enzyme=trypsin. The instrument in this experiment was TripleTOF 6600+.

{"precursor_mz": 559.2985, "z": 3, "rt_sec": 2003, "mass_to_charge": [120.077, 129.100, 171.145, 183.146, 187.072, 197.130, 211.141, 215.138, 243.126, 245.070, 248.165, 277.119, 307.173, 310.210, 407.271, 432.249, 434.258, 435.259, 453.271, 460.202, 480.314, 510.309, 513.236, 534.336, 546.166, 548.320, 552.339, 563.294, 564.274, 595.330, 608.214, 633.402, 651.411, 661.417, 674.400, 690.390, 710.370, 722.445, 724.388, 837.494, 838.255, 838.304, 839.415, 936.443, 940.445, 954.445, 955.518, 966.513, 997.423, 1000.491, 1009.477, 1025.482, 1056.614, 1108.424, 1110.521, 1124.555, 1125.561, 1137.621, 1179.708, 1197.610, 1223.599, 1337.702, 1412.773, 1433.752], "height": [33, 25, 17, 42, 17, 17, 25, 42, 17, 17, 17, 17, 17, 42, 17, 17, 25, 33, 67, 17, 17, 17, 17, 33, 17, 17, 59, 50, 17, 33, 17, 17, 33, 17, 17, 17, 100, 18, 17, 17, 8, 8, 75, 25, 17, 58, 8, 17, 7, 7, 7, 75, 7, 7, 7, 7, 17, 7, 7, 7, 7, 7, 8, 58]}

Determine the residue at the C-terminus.
K (lysine).

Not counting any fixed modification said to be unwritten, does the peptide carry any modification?
No reportable modification.

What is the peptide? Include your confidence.
ELPLVVADEFESVTK (very high)

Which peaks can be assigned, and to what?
{"AD internal": 187.072, "a2": 215.138, "y2": 248.165, "EF internal": 277.119, "y4": 434.258, "b4-H2O": 435.259, "b4": 453.271, "y9++": 513.236, "b5-H2O": 534.336, "b5": 552.339, "y5": 563.294, "b6-H2O": 633.402, "b6": 651.411, "y6": 710.370, "b7": 722.445, "y7": 839.415, "y8-H2O": 936.443, "y8": 954.445, "b9": 966.513, "y9": 1025.482, "y10": 1124.555, "y11": 1223.599, "y13": 1433.752}

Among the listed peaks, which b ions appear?
b4, b5, b6, b7 and b9.

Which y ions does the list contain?
y2, y4, y5, y6, y7, y8, y9, y10, y11 and y13.

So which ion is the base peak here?
At m/z 710.370 the ion is y6, which denotes the last 6 residues (FESVTK), charge 1+.